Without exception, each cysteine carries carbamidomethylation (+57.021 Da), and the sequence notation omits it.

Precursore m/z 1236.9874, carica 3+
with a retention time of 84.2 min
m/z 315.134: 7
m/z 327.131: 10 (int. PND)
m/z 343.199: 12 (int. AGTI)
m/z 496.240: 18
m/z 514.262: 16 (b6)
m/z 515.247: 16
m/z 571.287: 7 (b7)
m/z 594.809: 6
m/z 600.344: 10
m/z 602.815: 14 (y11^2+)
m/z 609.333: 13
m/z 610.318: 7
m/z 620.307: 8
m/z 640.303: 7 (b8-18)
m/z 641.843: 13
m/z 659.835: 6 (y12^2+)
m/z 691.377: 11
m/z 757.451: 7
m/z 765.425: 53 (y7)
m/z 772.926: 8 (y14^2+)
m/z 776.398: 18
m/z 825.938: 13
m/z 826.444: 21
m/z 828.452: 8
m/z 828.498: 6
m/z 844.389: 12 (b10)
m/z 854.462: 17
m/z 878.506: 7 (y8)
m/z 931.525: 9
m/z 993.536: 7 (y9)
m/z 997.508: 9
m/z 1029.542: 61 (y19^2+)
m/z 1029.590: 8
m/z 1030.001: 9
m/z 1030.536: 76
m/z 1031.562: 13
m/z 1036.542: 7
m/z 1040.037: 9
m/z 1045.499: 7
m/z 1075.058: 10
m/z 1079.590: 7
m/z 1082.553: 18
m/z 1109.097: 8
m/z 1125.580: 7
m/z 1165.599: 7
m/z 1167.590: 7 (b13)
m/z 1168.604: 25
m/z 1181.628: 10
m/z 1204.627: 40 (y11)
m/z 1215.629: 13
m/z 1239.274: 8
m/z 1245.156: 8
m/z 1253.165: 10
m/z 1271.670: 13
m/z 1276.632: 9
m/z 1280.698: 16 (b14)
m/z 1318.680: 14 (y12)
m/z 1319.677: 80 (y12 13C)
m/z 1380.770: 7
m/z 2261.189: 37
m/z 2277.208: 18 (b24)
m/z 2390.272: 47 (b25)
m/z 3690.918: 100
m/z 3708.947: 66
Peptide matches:
#1 GAGTINGSDAPLILVDGVPTDLSLINPNDIATM[Oxidation]SVLK selected as M+1 (good)
Elemental formula: C161H271N41O56S
Calculated monoisotopic mass: 3706.9339 Da
Measured neutral mass: 3707.940 Da (M+1 peak)

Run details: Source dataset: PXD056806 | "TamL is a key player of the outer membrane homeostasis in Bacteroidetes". The biological material was derived from Flavobacterium johnsoniae. Sample details: medium: CYE medium. Protease for the digest: trypsin. Run on timsTOF Pro.